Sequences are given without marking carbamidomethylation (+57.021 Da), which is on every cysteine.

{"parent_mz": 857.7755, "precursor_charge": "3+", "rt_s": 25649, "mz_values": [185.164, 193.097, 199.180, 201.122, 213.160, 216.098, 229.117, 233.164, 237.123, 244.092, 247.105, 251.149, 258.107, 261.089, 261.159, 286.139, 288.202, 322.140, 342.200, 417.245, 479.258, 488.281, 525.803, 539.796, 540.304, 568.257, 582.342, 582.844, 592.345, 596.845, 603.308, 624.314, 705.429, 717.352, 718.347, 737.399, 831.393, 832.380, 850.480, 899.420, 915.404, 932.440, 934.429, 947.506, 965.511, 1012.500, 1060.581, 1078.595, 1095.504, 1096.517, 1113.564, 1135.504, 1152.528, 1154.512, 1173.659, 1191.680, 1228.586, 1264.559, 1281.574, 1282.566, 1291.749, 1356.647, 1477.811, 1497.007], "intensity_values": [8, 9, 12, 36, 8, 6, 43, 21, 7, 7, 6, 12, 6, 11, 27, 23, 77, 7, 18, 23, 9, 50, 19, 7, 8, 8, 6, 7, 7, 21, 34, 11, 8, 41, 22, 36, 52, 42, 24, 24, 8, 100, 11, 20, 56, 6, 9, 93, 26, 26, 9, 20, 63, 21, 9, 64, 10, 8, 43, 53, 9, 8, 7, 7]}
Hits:
1) EMLIHLIDLLVEGYTNNDAEIR (very strong, 99%)
Mods: none | Protein match: Peptidase M14 domain-containing protein (TRIADDRAFT_32385, B3SAM1) | Observed mass: 2570.305 Da | Order not shown by the fragments: E1-M2, L3-H5, I21-R22
Matched peaks:
- 288.202: y2
- 417.245: y3
- 488.281: y4
- 603.308: y5
- 717.352: y6
- 831.393: y7
- 932.440: y8
- 1095.504: y9
- 1152.528: y10
- 1281.574: y11
- 261.089: b2
- 624.314: b5
- 737.399: b6
- 850.480: b7
- 965.511: b8
- 1078.595: b9
- 539.796: b9++
- 1191.680: b10
- 1135.504: y10-NH3
- 568.257: y10-NH3++
- 947.506: b8-H2O
- 1060.581: b9-H2O
- 1173.659: b10-H2O
- 185.164: internal-LV-CO
- 201.122: internal-ID-CO
- 213.160: internal-LV
- 216.098: internal-TN
- 229.117: internal-ID
- 251.149: internal-IH
- 286.139: internal-VEG
- 322.140: internal-GYT
- 342.200: internal-LID
- 479.258: internal-HLID
- 1096.517: y9 isotope

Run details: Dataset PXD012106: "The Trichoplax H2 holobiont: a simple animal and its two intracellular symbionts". Organism: Trichoplax sp. H2. Proteins were proteolysed with trypsin. The measurements used Q Exactive as the mass spectrometer and HCD for fragmentation.